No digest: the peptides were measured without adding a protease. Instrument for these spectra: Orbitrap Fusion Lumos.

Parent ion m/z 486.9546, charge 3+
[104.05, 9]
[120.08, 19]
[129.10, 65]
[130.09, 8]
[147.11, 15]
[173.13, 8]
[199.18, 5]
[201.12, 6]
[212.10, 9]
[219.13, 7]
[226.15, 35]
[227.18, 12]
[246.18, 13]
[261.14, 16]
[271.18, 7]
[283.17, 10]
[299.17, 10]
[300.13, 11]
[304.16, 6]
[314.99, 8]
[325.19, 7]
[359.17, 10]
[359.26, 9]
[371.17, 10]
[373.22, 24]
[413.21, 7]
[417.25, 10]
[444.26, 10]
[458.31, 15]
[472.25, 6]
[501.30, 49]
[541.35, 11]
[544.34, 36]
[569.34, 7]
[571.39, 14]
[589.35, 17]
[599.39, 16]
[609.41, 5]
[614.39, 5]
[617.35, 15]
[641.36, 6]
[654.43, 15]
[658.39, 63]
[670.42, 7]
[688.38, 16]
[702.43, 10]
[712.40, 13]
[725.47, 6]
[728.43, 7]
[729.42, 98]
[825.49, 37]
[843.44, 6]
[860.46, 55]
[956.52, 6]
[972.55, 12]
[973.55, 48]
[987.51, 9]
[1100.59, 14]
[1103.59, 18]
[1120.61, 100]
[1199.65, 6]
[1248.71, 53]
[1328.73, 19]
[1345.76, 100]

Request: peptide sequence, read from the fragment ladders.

The precursor m/z of 486.9546 at charge 3+ translates to a neutral mass of 1457.842 Da.

y series, reading in from the C-terminus, initial value water plus a proton (19.018):
y1 147.11: +128.09 = K
y2 246.18: +99.07 = V
y3 359.26: +113.08 = L/I
y5 544.34: +185.08 = possibly A + N, or G + Q (order not shown)
y6 658.39: +114.05 = N
y7 729.42: +71.03 = A
y8 860.46: +131.04 = M
y9 973.55: +113.09 = L/I
y10 1120.61: +147.06 = F
y11 1248.71: +128.10 = K
y12 1345.76: +97.05 = P
Last y -> MH+ (whole peptide): 113.09 = L/I

b ions: N-terminus first, starting mass one proton (1.007):
b? 599.39: +598.38 = an unread stretch
b? 1100.59: +501.20 = an unread stretch
(MH+ - H2O) less the final b ion: 340.25 = an unread stretch

That gives LPKFLMAN[185.08]LVK; these steps do not settle the rest. Each L may be isoleucine.

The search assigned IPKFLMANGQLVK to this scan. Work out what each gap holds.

GQ accounts for the 185.08 gap (calc. 185.080).
Peptide mass: 1457.843 Da (calculated).

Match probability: 99%
Assignments: 104.05: imm(M); 120.08: imm(F); 129.10: y1-H2O; 130.09: y1-NH3; 147.11: y1; 226.15: internal PK; 246.18: y2; 299.17: internal GQL; 300.13: internal NGQ; 359.26: y3; 371.17: internal ANGQ; 373.22: internal PKF; 413.21: internal NGQL; 544.34: y5; 571.39: a5; 599.39: b5; 617.35: internal PKFLM; 641.36: y6-NH3; 658.39: y6; 688.38: internal PKFLMA; 712.40: y7-NH3; 729.42: y7; 843.44: y8-NH3; 860.46: y8; 956.52: y9-NH3; 973.55: y9; 1100.59: b10; 1103.59: y10-NH3; 1120.61: y10; 1248.71: y11; 1328.73: y12-NH3; 1345.76: y12